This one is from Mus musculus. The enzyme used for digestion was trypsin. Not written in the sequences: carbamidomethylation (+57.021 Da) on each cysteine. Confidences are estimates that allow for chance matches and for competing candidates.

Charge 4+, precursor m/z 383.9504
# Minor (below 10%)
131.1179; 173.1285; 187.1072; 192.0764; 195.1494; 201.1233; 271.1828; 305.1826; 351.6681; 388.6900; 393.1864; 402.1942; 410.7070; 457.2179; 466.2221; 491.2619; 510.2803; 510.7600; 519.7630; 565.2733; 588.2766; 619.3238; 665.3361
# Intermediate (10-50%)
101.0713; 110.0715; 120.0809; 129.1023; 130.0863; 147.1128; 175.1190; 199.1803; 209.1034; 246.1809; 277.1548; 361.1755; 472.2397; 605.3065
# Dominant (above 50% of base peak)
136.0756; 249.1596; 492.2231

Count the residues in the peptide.
13 residues.

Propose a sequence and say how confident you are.
* AHQDIHTQLQDVK - very high

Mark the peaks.
Q immonium	101.0713
H immonium	110.0715
y1-H2O	129.1023
y1-NH3	130.0863
y1	147.1128
b2	209.1034
y2	246.1809
b6 2+	351.6681
b7-H2O 2+	393.1864
b7 2+	402.1942
b8-H2O 2+	457.2179
b8 2+	466.2221
y4-NH3	472.2397
b5	565.2733

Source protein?
Golgi integral membrane protein 4 (Golim4, Q8BXA1), residues 188 to 200.

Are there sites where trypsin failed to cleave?
No, none.

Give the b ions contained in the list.
b2, b5, b6, b7 and b8.

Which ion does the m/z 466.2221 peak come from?
m/z 466.2221 is assigned as b8 2+, that is, the first 8 residues (AHQDIHTQ), charge 2+.